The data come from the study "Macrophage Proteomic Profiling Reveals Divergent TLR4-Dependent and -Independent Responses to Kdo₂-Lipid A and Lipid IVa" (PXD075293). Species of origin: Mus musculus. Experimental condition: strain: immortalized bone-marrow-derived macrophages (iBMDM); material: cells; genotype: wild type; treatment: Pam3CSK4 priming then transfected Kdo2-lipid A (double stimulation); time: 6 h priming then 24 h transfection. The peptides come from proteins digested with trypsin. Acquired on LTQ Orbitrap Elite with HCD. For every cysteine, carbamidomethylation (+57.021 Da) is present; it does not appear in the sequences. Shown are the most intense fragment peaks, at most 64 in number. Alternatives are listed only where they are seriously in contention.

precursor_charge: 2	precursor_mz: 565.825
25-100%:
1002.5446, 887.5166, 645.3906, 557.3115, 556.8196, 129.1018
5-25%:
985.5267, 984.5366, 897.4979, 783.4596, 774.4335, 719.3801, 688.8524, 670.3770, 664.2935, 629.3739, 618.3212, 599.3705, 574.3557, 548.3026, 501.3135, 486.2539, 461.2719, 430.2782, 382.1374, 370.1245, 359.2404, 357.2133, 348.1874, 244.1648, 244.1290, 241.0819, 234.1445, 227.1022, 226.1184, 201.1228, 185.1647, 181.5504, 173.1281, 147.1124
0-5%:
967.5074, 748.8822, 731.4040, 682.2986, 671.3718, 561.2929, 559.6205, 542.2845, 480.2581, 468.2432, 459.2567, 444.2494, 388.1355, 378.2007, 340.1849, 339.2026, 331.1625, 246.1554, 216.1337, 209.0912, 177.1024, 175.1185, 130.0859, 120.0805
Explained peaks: precursor-NH3^2+ (557.3115) | y_9 (1002.5446) | y_1-H2O (129.1018) | y_8 (887.5166) | y_6 (645.3906) | precursor-H2O^2+ (556.8196) | y_7 (774.4335) | y_2 (234.1445) | y_3 (348.1874) | b_2 (244.1290) | y_4 (461.2719) | y_1 (147.1124) | y_5 (574.3557) | b_2-H2O (226.1184) | b_7 (783.4596) | b_3 (357.2133) | b_6 (670.3770) | b_4 (486.2539) | b_2-NH3 (227.1022) | y_9-NH3 (985.5267) | b_9 (984.5366) | b_8 (897.4979) | y_3-NH3 (331.1625) | y_1-NH3 (130.0859) | a_2 (216.1337) | b_3-NH3 (340.1849) | b_9-NH3 (967.5074) | y_4-NH3 (444.2494) | b_4-H2O (468.2432) | b_3-H2O (339.2026)
Candidates, best first:
  KDLEALLNSK [0.99]
Mods: none; Elemental formula: C49H87N13O17; Backbone bonds with an ion: 9 of 9; From protein: Prelamin-A/C (Lmna, P48678); Residues: 135-144; Observed mass: 1129.635 Da; Specificity: one end was not made by the enzyme; Order not fixed by the main ion series: none